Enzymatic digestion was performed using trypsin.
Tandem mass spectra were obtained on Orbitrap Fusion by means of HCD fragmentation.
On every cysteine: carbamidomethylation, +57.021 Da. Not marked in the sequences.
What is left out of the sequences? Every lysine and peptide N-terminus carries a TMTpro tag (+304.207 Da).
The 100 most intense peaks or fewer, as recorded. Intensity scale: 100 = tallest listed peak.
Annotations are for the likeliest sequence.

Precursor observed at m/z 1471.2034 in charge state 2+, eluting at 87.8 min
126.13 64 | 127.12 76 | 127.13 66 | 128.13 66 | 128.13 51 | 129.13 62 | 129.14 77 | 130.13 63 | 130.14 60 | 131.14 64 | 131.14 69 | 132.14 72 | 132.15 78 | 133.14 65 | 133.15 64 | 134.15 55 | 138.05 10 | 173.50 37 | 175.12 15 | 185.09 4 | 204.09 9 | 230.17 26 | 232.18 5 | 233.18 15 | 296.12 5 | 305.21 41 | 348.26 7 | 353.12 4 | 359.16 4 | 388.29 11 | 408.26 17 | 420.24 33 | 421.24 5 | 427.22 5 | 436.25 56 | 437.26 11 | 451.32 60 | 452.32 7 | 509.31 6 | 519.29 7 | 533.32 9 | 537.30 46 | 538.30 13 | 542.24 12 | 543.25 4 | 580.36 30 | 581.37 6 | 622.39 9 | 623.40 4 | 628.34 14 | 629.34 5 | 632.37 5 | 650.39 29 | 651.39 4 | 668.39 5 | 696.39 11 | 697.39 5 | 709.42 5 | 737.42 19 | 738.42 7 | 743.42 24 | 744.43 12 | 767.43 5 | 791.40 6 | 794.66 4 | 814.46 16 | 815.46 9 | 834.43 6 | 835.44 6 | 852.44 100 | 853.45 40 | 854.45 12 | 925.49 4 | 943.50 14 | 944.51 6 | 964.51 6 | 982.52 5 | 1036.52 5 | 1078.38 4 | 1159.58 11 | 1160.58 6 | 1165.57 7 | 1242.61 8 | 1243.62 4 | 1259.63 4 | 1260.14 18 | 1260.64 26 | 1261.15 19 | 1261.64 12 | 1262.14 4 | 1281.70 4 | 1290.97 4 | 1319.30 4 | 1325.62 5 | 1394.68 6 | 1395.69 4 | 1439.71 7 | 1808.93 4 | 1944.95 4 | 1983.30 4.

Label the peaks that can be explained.
mz,ion
451.32,y1 +K
580.36,y2 +E
743.42,y3 +Y
814.46,y4 +A
943.50,y5 +E
1159.58,y7 +SE
436.25,b1 +M
537.30,b2 +T
650.39,b3 +L
737.42,b4 +S
852.44,b5 +D
1036.52,b7 +PS
1165.57,b8 +E
925.49,y5-H2O
1242.61,y8-CH4SO
519.29,b2-H2O
632.37,b3-H2O
834.43,b5-H2O
408.26,a1
509.31,a2
622.39,a3
709.42,a4
185.09,int PS
427.22,int PSEL
542.24,int PSELD
305.21,tag ion
126.13,tag reporter
127.12,tag reporter
127.13,tag reporter
128.13,tag reporter
128.13,tag reporter
129.13,tag reporter
129.14,tag reporter
130.13,tag reporter
130.14,tag reporter
131.14,tag reporter
131.14,tag reporter
132.14,tag reporter
132.15,tag reporter
133.14,tag reporter
133.15,tag reporter
134.15,tag reporter
437.26,b1 isotope
452.32,y1 isotope
538.30,b2 isotope
543.25,int PSELD isotope
581.37,y2 isotope
623.40,a3 isotope
651.39,b3 isotope
738.42,b4 isotope
744.43,y3 isotope
815.46,y4 isotope
835.44,b5-H2O isotope
853.45,b5 isotope
854.45,b5 2nd isotope
944.51,y5 isotope
1160.58,y7 isotope
1243.62,y8-CH4SO isotope

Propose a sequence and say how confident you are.
MTLSDPSELDELM[+15.9949]SEEAYEK (90%)

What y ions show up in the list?
y1, y2, y3, y4, y5 and y7.